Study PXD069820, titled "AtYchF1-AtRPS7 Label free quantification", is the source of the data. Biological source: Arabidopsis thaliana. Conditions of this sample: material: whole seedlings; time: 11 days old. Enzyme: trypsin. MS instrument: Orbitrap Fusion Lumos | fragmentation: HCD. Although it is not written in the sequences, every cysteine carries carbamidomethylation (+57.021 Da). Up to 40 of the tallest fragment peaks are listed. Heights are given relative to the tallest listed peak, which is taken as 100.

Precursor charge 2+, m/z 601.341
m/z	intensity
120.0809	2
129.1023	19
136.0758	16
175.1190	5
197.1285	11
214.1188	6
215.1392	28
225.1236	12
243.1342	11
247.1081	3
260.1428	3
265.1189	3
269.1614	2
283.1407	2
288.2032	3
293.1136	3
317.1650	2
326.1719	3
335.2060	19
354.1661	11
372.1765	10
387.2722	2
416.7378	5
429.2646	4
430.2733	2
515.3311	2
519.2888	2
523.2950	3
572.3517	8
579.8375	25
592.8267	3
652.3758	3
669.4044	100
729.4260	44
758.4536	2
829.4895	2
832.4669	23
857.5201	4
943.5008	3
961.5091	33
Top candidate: (+43.01)-LGMKPITGVSR
Chance of being right: 85%
Runners-up: something unlisted, probability 15%
Modified residues: carbamylation on the N-terminus; Share of listed intensity explained: 21%; Cleavages seen: 6 of 10; Observed mass: 1200.667 Da
Labelled peaks:
120.0809	2	?
129.1023	19	a(1)
136.0758	16	?
175.1190	5	y(1)
197.1285	11	?
214.1188	6	b(2)
215.1392	28	?
225.1236	12	?
243.1342	11	?
247.1081	3	?
260.1428	3	?
265.1189	3	?
269.1614	2	?
283.1407	2	?
288.2032	3	?
293.1136	3	?
317.1650	2	a(3)
326.1719	3	?
335.2060	19	?
354.1661	11	?
372.1765	10	?
387.2722	2	?
416.7378	5	?
429.2646	4	y(8)++
430.2733	2	?
515.3311	2	?
519.2888	2	y(5)
523.2950	3	y(10)++
572.3517	8	?
579.8375	25	?
592.8267	3	precursor-NH3++
652.3758	3	?
669.4044	100	?
729.4260	44	y(7)
758.4536	2	?
829.4895	2	?
832.4669	23	?
857.5201	4	y(8)
943.5008	3	?
961.5091	33	?